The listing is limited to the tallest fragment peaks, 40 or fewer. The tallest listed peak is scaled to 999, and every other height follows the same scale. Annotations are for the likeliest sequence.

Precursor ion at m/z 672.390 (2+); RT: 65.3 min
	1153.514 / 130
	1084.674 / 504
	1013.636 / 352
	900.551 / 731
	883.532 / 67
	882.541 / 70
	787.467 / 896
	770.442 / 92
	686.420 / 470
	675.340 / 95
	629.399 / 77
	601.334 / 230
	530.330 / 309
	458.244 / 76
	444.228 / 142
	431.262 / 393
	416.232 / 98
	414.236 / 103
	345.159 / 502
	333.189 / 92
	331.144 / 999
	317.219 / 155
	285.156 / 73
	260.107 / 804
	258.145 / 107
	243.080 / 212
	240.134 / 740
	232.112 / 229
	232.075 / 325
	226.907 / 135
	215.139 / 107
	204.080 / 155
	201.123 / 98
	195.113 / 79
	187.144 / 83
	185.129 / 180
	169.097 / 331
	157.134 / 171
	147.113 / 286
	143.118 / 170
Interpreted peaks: 147.113 y1, 317.219 y3, 431.262 y4, 530.330 y5, 629.399 y6, 686.420 y7, 787.467 y8, 900.551 y9, 1013.636 y10, 1084.674 y11, 260.107 b2, 331.144 b3, 444.228 b4, 414.236 y4-NH3, 770.442 y8-NH3, 882.541 y9-H2O, 883.532 y9-NH3, 232.112 a2, 416.232 a4, 157.134 int AL-CO, 185.129 int AL, 187.144 int LT-CO, 204.080 int C[Carbamidomethyl]A-CO, 215.139 int LT, 232.075 int C[Carbamidomethyl]A, 240.134 int TGV-H2O, 258.145 int TGV, 285.156 int NGI, 345.159 int C[Carbamidomethyl]AL, 458.244 int C[Carbamidomethyl]ALL
Candidate sequences:
1. VC[Carbamidomethyl]ALLTGVVNGIK - 99%
Mods: carbamidomethylation on C2; Calculated mass: 1342.7643 Da; Matched intensity: 86%; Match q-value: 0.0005; Source protein: Myosin heavy chain V (MyoV, Q9U487); Residues: 1524-1536; Measured neutral mass: 1342.765 Da

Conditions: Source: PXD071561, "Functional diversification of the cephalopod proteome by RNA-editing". Source species: Doryteuthis pealeii. Digestion of the proteins employed trypsin. The mass spectrometer used was Orbitrap Exploris 480, with HCD as the fragmentation method.